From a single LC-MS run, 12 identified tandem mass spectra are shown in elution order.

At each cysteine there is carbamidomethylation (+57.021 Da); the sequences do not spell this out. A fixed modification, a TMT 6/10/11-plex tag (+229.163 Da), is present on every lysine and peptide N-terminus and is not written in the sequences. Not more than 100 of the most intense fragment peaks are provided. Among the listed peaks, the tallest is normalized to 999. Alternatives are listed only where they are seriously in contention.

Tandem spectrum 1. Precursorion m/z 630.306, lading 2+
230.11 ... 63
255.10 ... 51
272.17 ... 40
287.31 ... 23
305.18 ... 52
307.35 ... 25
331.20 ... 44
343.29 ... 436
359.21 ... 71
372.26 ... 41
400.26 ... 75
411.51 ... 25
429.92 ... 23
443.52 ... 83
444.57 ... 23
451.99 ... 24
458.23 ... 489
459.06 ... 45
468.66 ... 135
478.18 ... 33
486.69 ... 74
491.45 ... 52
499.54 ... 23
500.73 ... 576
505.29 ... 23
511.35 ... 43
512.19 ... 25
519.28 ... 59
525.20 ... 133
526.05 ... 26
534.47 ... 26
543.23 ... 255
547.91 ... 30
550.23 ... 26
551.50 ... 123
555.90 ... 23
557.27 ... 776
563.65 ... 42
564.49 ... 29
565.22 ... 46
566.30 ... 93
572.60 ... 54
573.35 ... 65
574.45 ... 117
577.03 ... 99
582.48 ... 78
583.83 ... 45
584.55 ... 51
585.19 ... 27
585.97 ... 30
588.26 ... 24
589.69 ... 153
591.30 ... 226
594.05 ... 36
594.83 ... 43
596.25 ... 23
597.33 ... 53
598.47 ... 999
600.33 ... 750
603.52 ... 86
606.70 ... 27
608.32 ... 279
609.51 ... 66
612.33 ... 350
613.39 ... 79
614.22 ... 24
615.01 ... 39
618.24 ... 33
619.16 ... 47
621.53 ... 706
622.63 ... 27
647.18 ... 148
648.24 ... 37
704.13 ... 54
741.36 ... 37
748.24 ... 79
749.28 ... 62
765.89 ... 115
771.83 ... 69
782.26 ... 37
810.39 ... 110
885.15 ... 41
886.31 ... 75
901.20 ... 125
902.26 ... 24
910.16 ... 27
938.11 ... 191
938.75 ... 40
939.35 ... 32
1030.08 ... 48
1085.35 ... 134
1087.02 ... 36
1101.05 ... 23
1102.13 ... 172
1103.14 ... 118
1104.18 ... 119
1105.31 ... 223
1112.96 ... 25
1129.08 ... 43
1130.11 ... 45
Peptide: ECQYQFR
Match confidence: 0.90
Monoisotopic mass: 1258.5967 Da
Backbone bonds with an ion: 6 of 6
Matched peaks: y5 (741.36); y6 (901.20); b1 (359.21); b3 (647.18); b4 (810.39); b5 (938.11); b6 (1085.35); a3 (619.16); precursor-H2O++ (621.53); b3 13C (648.24); y6 13C (902.26)

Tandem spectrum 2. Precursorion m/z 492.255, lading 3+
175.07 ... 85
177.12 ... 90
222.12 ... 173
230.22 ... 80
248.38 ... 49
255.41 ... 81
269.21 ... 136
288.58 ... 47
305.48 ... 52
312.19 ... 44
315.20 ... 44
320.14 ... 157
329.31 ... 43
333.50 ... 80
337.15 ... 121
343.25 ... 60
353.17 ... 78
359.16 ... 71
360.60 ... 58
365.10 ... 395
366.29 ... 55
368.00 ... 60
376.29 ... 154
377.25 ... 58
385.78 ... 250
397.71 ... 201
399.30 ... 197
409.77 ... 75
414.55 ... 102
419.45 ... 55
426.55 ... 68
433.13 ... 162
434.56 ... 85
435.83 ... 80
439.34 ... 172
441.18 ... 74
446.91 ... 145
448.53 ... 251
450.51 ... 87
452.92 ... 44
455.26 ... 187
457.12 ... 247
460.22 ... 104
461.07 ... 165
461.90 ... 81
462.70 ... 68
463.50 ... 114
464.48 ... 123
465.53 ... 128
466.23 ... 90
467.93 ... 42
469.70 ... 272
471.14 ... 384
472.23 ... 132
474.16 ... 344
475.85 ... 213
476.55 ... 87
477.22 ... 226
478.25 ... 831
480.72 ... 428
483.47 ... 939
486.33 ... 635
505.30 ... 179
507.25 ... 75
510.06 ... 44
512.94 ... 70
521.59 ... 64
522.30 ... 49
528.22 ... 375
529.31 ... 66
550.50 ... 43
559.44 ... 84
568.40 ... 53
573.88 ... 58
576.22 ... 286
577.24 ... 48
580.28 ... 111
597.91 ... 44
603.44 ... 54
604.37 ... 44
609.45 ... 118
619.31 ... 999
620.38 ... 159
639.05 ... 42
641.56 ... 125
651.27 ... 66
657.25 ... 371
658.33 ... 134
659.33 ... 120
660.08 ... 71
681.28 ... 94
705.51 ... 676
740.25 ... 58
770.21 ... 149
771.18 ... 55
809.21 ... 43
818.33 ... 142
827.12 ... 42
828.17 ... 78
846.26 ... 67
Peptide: FQAELEESHR
Match confidence: 0.99
Monoisotopic mass: 1473.7415 Da
Backbone bonds with an ion: 8 of 9
Protein match: Pericentrin (PCNT, O95613)
Location: 593-602
Matched peaks: y1 (175.07); y2 (312.19); y3 (399.30); y4 (528.22); y5 (657.25); y5++ (329.31); y6 (770.21); y6++ (385.78); y7++ (450.51); b2 (505.30); b3 (576.22); b4 (705.51); b5 (818.33); b6++ (474.16); y4 13C (529.31); b3 13C (577.24); y5 13C (658.33); y6 13C (771.18)

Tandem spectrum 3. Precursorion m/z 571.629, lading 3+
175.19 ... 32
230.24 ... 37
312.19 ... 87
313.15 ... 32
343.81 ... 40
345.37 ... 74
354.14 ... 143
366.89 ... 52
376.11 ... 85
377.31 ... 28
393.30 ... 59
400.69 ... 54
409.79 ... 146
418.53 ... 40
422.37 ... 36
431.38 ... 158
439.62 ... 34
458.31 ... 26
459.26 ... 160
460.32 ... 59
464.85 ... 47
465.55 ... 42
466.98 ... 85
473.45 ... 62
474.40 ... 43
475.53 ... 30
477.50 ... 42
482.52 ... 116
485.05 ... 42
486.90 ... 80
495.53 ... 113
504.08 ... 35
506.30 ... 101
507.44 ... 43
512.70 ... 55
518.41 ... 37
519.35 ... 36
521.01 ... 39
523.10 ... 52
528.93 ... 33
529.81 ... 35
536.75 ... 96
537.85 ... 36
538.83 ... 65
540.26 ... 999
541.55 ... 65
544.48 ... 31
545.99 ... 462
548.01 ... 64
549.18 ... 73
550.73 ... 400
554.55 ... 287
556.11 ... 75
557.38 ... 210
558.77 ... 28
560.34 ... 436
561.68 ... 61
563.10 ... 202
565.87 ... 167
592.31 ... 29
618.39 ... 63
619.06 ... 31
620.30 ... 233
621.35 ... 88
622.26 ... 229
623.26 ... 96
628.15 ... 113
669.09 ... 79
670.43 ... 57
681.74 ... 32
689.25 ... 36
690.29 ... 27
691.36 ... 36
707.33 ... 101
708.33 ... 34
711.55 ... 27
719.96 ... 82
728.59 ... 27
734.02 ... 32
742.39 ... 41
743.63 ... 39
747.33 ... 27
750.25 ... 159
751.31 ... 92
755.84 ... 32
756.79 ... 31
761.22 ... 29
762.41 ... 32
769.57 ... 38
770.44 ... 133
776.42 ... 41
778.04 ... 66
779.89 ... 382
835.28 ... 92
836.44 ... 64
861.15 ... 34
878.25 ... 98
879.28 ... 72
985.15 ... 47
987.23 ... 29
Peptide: YLNSQQQYFHR
Match confidence: 0.99
Monoisotopic mass: 1711.8633 Da
Backbone bonds with an ion: 8 of 10
Protein match: Nuclear factor related to kappa-B-binding protein (NFRKB, Q6P4R8)
Location: 135-145
Matched peaks: y2 (312.19); y3 (459.26); y4 (622.26); y5 (750.25); y5++ (376.11); y6 (878.25); y6++ (439.62); b2 (506.30); b3 (620.30); b4 (707.33); b4++ (354.14); b5 (835.28); b6++ (482.52); b7++ (545.99); b8++ (628.15); a3 (592.31); precursor-H2O+++ (565.87); y3 13C (460.32); b2 13C (507.44); b3 13C (621.35); y4 13C (623.26); b4 13C (708.33); y5 13C (751.31); b5 13C (836.44)

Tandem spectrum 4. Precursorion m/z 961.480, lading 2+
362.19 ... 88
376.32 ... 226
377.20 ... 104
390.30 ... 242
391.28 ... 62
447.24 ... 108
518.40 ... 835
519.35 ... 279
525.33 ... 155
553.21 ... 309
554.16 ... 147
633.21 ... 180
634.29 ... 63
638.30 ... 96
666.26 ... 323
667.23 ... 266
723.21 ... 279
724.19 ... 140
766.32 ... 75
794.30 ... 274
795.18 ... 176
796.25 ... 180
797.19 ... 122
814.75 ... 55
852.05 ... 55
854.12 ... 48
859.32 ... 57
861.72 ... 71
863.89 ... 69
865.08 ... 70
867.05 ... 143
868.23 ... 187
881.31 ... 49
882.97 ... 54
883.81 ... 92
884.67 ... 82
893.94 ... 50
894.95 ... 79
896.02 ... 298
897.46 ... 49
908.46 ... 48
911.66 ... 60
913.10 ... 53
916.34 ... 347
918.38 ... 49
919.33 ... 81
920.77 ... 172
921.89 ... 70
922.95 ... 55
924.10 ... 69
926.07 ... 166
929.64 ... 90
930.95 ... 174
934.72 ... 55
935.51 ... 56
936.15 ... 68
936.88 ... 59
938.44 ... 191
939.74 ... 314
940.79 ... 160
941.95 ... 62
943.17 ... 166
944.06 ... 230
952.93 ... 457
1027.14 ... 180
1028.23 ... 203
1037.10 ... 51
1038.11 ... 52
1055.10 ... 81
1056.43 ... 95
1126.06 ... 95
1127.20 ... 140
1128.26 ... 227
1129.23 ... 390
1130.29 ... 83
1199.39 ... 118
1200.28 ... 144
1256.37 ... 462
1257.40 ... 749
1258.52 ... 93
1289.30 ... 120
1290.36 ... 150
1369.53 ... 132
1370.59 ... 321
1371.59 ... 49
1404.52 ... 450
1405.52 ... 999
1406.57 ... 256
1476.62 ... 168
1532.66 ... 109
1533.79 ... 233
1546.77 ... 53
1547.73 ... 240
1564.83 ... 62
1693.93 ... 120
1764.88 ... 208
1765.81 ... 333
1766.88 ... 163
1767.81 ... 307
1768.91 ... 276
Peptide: CYLGATCAYDAAK
Match confidence: 0.99
Monoisotopic mass: 1920.9480 Da
Backbone bonds with an ion: 10 of 12
Protein match: Gem-associated protein 5 (GEMIN5, Q8TEQ6)
Location: 1045-1057
Matched peaks: y1 (376.32); y2 (447.24); y3 (518.40); y4 (633.21); y5 (796.25); y8 (1128.26); y9 (1199.39); y10 (1256.37); y11 (1369.53); y12 (1532.66); b1 (390.30); b2 (553.21); b3 (666.26); b4 (723.21); b5 (794.30); b10 (1404.52); b12 (1546.77); a1 (362.19); a2 (525.33); a3 (638.30); a5 (766.32); b1 13C (391.28); y3 13C (519.35); b2 13C (554.16); y4 13C (634.29); b4 13C (724.19); b5 13C (795.18)

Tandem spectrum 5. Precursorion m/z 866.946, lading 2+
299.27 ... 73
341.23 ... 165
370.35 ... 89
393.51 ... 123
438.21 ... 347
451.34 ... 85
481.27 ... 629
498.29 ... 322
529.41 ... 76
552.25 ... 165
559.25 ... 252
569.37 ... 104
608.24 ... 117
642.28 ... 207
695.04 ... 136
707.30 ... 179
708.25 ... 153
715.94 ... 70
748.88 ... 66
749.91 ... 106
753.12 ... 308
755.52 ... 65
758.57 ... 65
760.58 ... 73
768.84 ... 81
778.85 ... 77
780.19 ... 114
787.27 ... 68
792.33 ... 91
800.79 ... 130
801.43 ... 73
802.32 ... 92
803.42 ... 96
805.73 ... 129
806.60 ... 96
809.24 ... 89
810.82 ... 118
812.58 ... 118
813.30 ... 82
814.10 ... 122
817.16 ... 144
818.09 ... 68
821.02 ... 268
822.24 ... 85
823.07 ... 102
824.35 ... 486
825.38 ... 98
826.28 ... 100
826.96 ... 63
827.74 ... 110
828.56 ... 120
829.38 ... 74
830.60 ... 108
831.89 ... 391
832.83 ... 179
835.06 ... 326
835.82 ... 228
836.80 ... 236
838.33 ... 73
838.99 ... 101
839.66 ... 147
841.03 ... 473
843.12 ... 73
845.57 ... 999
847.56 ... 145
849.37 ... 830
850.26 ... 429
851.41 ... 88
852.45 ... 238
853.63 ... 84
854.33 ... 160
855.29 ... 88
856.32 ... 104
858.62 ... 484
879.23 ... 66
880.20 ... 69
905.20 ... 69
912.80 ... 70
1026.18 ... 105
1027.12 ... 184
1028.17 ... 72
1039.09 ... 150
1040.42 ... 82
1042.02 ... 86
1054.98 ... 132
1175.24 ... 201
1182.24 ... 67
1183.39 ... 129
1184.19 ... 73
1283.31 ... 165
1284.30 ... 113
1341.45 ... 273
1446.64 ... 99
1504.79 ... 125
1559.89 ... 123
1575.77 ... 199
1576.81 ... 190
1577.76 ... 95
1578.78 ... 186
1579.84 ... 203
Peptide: YGTGVFGQNEYLR
Match confidence: 0.90
Monoisotopic mass: 1731.8783 Da
Backbone bonds with an ion: 5 of 12
Protein match: Protein C1orf43 (C1orf43, Q9BWL3)
Location: 166-178
Matched peaks: y3 (451.34); y11++ (642.28); b4 (608.24); b5 (707.30); b6 (854.33); b6 13C (855.29)

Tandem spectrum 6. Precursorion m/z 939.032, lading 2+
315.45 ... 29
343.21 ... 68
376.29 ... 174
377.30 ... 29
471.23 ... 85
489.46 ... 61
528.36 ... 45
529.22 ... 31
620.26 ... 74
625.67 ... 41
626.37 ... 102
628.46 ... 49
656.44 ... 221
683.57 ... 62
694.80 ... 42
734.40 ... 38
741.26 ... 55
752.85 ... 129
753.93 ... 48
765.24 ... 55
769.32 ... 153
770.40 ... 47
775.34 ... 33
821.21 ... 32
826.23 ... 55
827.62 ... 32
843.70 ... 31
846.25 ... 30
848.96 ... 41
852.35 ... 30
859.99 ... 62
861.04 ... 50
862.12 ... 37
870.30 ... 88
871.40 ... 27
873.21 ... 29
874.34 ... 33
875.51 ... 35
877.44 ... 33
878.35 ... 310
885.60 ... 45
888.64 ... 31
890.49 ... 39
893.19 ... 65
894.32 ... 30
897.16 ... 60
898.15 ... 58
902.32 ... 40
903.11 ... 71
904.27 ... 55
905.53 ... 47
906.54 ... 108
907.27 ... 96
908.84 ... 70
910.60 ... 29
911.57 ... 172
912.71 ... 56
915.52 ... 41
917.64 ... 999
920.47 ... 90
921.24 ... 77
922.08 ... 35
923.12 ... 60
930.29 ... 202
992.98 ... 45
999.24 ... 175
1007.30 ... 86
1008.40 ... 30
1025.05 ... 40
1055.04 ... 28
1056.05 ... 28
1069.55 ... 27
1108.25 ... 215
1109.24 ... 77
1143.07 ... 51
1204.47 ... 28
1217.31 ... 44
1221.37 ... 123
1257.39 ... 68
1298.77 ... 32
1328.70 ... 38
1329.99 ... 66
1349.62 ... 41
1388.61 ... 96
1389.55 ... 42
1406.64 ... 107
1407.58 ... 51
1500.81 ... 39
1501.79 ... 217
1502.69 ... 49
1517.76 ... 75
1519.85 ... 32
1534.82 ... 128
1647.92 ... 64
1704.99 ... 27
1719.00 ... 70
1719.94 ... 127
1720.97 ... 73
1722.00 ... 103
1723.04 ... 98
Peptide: LQGQITEGSNMIK
Match confidence: 0.99
Monoisotopic mass: 1876.0494 Da
Backbone bonds with an ion: 12 of 12
Protein match: Histone acetyltransferase KAT7 (KAT7, O95251)
Location: 326-338
Matched peaks: y1 (376.29); y3 (620.26); y4 (734.40); y5 (821.21); y6 (878.35); y7 (1007.30); y8 (1108.25); y9 (1221.37); y10 (1349.62); y11 (1406.64); y12 (1534.82); b1 (343.21); b2 (471.23); b3 (528.36); b4 (656.44); b5 (769.32); b6 (870.30); b7 (999.24); b11 (1388.61); b12 (1501.79); y9-NH3 (1204.47); y12-NH3 (1517.76); b6-H2O (852.35); a5 (741.26); y1 13C (377.30); b5 13C (770.40); b6 13C (871.40); y7 13C (1008.40); y8 13C (1109.24); y11 13C (1407.58); b12 13C (1502.69)

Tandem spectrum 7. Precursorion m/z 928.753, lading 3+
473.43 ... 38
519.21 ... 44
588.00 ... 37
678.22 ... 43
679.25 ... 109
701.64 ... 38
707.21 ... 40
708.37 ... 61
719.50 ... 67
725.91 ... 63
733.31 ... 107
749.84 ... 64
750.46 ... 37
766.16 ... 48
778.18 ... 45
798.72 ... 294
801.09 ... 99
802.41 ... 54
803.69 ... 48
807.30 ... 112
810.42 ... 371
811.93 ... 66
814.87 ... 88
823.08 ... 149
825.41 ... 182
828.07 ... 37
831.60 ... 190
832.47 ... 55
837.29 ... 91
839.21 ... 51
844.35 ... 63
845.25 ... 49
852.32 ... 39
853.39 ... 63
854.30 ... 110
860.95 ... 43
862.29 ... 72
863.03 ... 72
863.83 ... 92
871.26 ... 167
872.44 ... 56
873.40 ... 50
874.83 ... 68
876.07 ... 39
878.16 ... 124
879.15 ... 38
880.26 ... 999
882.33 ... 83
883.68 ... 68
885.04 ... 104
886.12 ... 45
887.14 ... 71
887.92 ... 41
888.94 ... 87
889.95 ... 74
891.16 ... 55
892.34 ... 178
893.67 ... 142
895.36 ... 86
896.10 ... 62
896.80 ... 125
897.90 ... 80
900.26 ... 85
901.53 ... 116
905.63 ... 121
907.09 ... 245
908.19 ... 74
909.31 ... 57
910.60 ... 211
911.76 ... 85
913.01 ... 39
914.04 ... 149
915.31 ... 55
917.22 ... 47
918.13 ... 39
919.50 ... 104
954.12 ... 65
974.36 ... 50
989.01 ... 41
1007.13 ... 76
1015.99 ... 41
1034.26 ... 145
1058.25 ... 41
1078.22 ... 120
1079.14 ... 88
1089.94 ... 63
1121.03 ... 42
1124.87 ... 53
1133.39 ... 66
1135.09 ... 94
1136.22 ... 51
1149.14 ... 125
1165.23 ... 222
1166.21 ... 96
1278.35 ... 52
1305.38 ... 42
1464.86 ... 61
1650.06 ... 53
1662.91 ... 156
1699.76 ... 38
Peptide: WQYGQWSPCQVQEAQCGEGTR
Match confidence: 0.99
Monoisotopic mass: 2783.2383 Da
Backbone bonds with an ion: 11 of 20
Protein match: Thrombospondin type-1 domain-containing protein 7A (THSD7A, Q9UPZ6)
Location: 1343-1363
Matched peaks: y5 (519.21); y7 (807.30); y8 (878.16); y9 (1007.13); y10 (1135.09); y14++ (810.42); y15++ (854.30); y19++ (1121.03); b3 (707.21); b5 (892.34); b6 (1078.22); b7 (1165.23); b11++ (825.41); b16++ (1133.39); b20++ (1305.38); b12-H2O++ (880.26); y6 or a3 (679.25); y8 13C (879.15); b6 13C (1079.14); y10 13C (1136.22); b7 13C (1166.21)

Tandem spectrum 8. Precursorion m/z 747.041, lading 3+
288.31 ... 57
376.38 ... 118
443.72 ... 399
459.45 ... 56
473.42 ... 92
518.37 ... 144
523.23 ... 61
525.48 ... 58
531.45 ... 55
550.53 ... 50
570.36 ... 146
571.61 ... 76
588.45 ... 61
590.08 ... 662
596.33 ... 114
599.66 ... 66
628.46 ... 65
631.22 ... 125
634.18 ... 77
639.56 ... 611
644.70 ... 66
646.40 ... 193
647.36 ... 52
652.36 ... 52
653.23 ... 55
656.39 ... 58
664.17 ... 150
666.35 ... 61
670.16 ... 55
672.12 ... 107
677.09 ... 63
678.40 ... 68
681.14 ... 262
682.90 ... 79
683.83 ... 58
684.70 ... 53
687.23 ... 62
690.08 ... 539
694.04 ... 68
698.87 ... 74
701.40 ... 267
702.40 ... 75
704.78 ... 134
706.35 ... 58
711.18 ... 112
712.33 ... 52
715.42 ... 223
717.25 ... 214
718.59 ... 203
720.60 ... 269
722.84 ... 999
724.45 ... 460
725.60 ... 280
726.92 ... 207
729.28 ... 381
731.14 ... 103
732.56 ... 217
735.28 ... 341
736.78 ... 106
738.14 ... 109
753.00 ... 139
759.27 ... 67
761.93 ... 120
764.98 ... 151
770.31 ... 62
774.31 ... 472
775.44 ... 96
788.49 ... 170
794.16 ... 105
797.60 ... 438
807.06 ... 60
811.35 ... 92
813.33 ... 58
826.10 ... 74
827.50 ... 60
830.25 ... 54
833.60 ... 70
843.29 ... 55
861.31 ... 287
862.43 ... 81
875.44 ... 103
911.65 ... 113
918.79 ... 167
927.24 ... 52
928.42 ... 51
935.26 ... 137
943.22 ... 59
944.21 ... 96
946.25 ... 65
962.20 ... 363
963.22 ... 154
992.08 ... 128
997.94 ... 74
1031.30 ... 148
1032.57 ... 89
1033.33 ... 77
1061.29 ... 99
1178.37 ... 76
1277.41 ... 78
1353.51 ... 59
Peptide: ASEALSFNEVTSGAQDDLR
Match confidence: 0.99
Monoisotopic mass: 2238.0967 Da
Backbone bonds with an ion: 12 of 18
Protein match: Mitochondrial inner membrane m-AAA protease component paraplegin (SPG7, Q9UQ90)
Location: 634-652
Matched peaks: y2 (288.31); y4 (518.37); y5 (646.40); y6 (717.25); y7 (774.31); y8 (861.31); y9 (962.20); y10 (1061.29); y10++ (531.45); b4 (588.45); b5 (701.40); b7 (935.26); b9++ (590.08); b10++ (639.56); b11++ (690.08); b13++ (761.93); b14++ (797.60); b16++ (918.79); y8-H2O (843.29); b12-H2O++ (724.45); b13-H2O++ (753.00); b6 or b14-H2O++ (788.49); y5 13C (647.36); b5 13C (702.40); y7 13C (775.44); y8 13C (862.43); y9 13C (963.22)

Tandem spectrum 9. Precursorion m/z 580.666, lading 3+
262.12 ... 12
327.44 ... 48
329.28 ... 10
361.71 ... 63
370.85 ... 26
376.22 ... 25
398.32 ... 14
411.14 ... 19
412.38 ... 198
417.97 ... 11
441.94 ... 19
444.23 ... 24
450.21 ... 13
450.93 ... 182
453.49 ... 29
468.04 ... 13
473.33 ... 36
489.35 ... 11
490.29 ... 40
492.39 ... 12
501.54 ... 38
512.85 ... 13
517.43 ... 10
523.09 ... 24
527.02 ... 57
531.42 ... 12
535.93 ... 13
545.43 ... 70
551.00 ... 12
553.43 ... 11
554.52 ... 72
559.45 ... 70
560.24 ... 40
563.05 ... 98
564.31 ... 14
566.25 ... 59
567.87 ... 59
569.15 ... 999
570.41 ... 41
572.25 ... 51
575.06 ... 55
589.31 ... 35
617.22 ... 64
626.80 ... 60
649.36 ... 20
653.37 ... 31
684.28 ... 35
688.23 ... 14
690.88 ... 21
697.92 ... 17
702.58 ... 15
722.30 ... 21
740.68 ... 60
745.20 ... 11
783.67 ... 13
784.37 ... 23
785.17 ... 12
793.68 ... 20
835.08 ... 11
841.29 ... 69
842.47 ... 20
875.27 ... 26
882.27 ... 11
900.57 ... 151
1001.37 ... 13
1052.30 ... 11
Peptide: RVVYSAFLMATPR
Match confidence: 0.90
Monoisotopic mass: 1738.9755 Da
Backbone bonds with an ion: 2 of 12
Protein match: 116 kDa U5 small nuclear ribonucleoprotein component (EFTUD2, Q15029)
Location: 814-826
Matched peaks: y4 (444.23); b7++ (527.02)

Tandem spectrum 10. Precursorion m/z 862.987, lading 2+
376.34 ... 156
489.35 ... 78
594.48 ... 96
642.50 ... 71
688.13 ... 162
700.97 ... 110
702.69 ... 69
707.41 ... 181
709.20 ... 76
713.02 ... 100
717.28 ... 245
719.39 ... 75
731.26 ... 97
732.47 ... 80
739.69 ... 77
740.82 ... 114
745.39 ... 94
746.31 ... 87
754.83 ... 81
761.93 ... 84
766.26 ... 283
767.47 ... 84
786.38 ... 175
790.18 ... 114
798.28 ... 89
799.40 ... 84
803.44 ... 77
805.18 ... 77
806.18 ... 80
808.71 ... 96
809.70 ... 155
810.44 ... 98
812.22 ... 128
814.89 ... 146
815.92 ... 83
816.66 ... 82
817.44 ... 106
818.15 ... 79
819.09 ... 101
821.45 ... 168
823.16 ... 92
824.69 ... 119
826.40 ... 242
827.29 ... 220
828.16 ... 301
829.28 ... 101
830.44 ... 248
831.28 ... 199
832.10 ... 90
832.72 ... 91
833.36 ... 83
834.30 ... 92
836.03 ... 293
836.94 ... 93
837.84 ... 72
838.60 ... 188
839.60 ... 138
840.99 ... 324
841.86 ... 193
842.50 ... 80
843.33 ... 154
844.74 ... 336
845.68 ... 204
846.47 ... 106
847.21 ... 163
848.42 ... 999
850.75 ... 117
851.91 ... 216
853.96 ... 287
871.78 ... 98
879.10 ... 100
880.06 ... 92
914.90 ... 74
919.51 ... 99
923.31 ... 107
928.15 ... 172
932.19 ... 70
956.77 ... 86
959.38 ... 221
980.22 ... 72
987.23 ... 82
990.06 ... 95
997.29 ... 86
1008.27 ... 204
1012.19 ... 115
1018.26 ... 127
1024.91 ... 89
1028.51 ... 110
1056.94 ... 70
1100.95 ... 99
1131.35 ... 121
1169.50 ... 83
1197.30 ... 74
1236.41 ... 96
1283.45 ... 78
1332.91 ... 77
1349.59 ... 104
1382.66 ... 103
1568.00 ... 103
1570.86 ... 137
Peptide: LVCDEIYNIK
Match confidence: 0.90
Monoisotopic mass: 1723.9584 Da
Backbone bonds with an ion: 6 of 9
Protein match: eIF-2-alpha kinase GCN2 (EIF2AK4, Q9P2K8)
Location: 1618-1627
Matched peaks: y1 (376.34); y2 (489.35); y4 (766.26); y8 (1283.45); y8++ (642.50); y9 (1382.66); b4 (717.28); b6 (959.38); b8 (1236.41); b9 (1349.59); b5-H2O (828.16); precursor-H2O++ (853.96); b5-H2O 13C (829.28)

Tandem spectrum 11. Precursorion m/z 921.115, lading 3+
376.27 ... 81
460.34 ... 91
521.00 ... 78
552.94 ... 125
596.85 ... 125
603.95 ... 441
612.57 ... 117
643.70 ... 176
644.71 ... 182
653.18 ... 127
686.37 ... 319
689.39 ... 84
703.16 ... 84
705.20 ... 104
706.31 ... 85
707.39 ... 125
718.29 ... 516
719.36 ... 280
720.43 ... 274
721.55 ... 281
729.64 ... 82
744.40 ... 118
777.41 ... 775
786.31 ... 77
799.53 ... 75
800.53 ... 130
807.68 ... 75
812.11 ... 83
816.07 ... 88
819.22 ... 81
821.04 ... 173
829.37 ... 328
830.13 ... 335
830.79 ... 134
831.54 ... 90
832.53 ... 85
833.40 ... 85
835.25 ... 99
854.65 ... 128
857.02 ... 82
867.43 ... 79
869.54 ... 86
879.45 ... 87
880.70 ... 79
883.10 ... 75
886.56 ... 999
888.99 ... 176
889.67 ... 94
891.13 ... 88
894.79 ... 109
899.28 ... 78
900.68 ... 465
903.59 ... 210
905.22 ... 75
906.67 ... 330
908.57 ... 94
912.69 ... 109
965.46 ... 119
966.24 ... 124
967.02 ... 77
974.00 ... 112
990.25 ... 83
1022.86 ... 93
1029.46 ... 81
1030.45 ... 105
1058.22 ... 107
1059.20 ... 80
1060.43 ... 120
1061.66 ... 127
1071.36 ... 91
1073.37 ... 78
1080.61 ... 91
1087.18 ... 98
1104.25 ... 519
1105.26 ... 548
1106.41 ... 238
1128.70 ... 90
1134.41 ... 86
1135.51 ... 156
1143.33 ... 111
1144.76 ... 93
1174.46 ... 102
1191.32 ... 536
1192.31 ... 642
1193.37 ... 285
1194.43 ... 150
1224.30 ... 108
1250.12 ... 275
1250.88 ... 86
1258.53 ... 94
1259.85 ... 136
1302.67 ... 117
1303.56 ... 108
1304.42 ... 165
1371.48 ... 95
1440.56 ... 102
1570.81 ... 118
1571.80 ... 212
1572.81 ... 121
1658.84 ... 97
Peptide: DMNQPSSSFFSISPTSNSSATIAR
Match confidence: 0.90
Monoisotopic mass: 2760.3228 Da
Backbone bonds with an ion: 12 of 23
Protein match: Double-stranded RNA-binding protein Staufen homolog 2 (STAU2, Q9NUL3)
Location: 443-466
Matched peaks: y4 (460.34); y7 (705.20); y8 (819.22); y9 (906.67); y11 (1104.25); y12 (1191.32); y13 (1304.42); y13++ (653.18); y17++ (886.56); y19++ (974.00); y20++ (1022.86); y22++ (1143.33); b4 (718.29); b12++ (786.31); b13++ (829.37); b22++ (1258.53); b11-NH3 (1440.56); b4 13C (719.36)

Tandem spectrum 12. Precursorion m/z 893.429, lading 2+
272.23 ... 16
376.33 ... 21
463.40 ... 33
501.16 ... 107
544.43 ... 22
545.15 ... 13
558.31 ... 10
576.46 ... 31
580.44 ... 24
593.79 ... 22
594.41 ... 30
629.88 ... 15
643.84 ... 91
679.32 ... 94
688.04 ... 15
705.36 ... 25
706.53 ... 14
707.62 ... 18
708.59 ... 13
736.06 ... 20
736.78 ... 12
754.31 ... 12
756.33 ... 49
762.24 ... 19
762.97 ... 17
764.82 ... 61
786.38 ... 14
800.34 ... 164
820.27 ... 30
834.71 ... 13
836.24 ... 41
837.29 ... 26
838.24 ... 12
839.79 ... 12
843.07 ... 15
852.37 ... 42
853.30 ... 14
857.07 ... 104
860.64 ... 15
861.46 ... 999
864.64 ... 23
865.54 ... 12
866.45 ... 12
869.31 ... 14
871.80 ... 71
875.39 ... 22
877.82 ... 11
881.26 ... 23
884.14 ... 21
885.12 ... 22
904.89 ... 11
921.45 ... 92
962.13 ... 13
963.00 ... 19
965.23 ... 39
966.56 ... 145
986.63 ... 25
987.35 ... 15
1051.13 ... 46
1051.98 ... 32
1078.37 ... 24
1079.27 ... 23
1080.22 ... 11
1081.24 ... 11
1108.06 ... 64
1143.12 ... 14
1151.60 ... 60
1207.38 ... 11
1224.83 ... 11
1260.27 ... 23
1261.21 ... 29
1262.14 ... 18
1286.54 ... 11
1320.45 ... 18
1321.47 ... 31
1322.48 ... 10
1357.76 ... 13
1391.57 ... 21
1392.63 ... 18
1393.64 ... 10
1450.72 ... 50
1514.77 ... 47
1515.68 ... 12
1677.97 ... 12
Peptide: TLNM[Oxidation]DMFTWEPR
Match confidence: 0.90
Monoisotopic mass: 1784.8429 Da
Backbone bonds with an ion: 3 of 11
Protein match: EGF-like repeat and discoidin I-like domain-containing protein 3 (EDIL3, O43854)
Location: 343-354
Matched peaks: y7 (966.56); b4 (705.36); b10 (1514.77); b4 13C (706.53); b10 13C (1515.68)

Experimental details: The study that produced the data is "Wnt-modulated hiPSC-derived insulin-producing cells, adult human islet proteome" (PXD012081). In terms of species, the sample is from Homo sapiens. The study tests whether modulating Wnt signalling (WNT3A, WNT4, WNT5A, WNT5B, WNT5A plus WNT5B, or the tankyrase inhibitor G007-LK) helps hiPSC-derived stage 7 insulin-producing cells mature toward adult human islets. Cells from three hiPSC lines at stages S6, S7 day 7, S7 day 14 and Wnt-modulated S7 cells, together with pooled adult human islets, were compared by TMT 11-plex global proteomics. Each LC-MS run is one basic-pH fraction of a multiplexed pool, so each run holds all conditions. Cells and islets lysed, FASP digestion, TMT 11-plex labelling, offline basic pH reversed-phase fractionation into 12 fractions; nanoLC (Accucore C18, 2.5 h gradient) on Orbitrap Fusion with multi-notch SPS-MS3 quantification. Enzymatic digestion was performed using trypsin. Fragmentation by CID; spectra measured on Orbitrap Fusion. Fragment m/z values are accurate only to about 0.5.